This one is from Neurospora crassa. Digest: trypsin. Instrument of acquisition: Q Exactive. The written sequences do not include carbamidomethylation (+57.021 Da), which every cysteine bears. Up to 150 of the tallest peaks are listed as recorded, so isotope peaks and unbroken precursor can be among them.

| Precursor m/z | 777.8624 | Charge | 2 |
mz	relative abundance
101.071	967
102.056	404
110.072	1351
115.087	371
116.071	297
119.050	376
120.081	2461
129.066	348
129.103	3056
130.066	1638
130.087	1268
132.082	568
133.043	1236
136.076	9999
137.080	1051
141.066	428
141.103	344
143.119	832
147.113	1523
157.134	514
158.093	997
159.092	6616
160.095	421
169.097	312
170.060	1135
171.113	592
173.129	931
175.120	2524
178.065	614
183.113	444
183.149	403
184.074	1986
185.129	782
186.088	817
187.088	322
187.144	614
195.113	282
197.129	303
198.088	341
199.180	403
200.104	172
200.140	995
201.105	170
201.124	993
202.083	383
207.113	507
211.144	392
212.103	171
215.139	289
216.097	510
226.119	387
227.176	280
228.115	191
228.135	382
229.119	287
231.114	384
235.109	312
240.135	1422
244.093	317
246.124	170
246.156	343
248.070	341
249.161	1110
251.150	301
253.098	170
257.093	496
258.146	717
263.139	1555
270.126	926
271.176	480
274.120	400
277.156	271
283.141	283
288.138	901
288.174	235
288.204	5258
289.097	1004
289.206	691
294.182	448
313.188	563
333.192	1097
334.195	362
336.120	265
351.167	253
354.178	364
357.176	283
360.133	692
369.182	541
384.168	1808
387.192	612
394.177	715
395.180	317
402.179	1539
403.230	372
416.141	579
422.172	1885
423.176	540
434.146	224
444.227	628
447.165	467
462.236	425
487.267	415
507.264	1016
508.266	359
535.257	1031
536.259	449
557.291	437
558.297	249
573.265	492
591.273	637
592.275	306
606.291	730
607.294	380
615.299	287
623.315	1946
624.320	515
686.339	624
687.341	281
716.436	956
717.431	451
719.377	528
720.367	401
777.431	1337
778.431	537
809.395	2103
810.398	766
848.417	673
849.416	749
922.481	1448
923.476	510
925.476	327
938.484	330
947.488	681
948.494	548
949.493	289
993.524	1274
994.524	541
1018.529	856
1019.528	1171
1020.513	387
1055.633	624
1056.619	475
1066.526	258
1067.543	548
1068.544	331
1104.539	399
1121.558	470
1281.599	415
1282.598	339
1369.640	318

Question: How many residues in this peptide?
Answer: Number of residues: 12.

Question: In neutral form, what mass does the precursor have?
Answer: In daltons, 1553.710, from (m/z − 1.00728) × 2.

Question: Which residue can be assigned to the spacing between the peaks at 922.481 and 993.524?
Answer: Gap 71.043: alanine (A), residue mass 71.037.

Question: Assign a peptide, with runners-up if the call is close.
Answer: {"WSCQALWGYDLR": "very high"}

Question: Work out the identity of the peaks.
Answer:
  175.120 y_1
  288.204 y_2
  403.230 y_3
  623.315 y_5
  809.395 y_6
  922.481 y_7
  993.524 y_8
  1281.599 y_10
  274.120 b_2
  434.146 b_3
  158.093 y_1-NH3
  271.176 y_2-NH3
  606.291 y_5-NH3
  1104.539 y_9-NH3
  416.141 b_3-H2O
  246.124 a_2
  313.188 int(QAL)
  336.120 int(GYD)
  360.133 int(CQA)
  447.165 int(SCQA)
  101.071 immonium Q
  133.043 immonium C(cam)
  136.076 immonium Y
  159.092 immonium W
  137.080 immonium Y isotope
  160.095 immonium W isotope
  289.206 y_2 isotope
  607.294 y_5-NH3 isotope
  624.320 y_5 isotope
  810.398 y_6 isotope
  923.476 y_7 isotope
  994.524 y_8 isotope
  1282.598 y_10 isotope

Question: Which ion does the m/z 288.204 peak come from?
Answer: The m/z 288.204 peak is y_2, meaning the last 2 residues (LR), charge 1+.